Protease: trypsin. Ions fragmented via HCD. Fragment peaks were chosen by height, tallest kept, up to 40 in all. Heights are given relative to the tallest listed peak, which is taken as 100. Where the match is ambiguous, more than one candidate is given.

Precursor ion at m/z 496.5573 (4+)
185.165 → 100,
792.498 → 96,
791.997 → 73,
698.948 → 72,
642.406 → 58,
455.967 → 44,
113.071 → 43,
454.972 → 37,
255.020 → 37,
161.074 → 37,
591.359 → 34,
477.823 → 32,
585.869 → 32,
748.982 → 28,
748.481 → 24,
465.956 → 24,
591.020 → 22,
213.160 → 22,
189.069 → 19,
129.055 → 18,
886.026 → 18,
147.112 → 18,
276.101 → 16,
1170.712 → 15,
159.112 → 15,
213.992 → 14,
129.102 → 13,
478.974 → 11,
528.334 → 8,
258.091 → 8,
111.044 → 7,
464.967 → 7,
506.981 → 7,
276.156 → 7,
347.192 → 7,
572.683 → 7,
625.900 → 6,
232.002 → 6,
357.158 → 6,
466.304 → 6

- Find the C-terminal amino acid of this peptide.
  Lysine, i.e. K.

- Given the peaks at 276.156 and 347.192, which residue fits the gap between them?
  The match is alanine (A): gap 71.036, residue mass 71.037.

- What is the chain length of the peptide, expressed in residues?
  Its length is 18 residues.

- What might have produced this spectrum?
  LVGMSVLLAKERLLLAEK
Confidence in the match: 99%

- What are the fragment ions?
  129.102 = y1-H2O, 147.112 = y1, 161.074 = internal GM-CO, 185.165 = a2, 189.069 = internal GM, 213.160 = b2, 258.091 = internal GMS-H2O, 276.101 = internal GMS, 276.156 = y2, 347.192 = y3, 466.304 = y12 3+, 528.334 = y14 3+, 585.869 = y10 2+, 591.020 = y16 3+, 591.359 = y16 3+ 13C, 642.406 = y11 2+, 698.948 = y12 2+, 748.481 = y13 2+, 748.982 = y13 2+ 13C, 791.997 = y14 2+, 792.498 = y14 2+ 13C, 886.026 = y16 2+, 1170.712 = y10

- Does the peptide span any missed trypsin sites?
  Count: 2. Location: after K10 and R12.

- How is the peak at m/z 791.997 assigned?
  At m/z 791.997 the ion is y14 2+, which denotes the last 14 residues (SVLLAKERLLLAEK), charge 2+.

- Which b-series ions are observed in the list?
  b2.